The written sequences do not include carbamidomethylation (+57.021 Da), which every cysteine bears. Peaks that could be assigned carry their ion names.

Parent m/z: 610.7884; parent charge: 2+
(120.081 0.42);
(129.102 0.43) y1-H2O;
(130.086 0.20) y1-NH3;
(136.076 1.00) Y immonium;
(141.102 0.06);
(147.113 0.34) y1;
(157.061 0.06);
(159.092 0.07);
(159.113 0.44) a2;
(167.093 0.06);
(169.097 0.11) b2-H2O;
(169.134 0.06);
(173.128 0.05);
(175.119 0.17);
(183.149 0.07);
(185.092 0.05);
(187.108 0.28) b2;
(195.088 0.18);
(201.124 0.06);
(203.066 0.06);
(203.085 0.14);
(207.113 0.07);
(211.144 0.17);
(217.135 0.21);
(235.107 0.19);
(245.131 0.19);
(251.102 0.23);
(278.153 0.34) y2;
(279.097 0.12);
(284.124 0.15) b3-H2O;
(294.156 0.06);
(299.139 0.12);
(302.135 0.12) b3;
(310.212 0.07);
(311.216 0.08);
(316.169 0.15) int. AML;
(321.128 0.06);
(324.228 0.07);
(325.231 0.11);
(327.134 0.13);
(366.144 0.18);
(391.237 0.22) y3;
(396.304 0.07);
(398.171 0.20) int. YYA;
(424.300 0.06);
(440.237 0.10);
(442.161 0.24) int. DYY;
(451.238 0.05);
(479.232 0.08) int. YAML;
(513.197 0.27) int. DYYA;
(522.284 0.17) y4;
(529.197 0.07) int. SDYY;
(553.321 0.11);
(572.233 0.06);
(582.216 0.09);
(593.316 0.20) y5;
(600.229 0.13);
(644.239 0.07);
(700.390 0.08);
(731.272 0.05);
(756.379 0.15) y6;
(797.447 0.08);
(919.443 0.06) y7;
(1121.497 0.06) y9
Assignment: VSDYYAMLMK
Estimated confidence: 0.99
Modified residues: none
Monoisotopic mass: 1219.5617 Da
Intensity explained: 54%
Bond coverage: 9 of 9
Species: Treponema denticola
Measured neutral mass: 1219.562 Da
Order not shown by the fragments: none

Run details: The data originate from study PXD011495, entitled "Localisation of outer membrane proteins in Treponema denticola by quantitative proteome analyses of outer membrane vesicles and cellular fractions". Taxon: Treponema denticola ATCC 35405. Label-free proteomics of Treponema denticola outer membrane vesicles and cellular fractions to localise outer membrane proteins and lipoproteins. Whole cell samples are compared with other fractions across replicates. Recorded for this sample: strain: ATCC 35405. The protease here was trypsin. Measured on Q Exactive.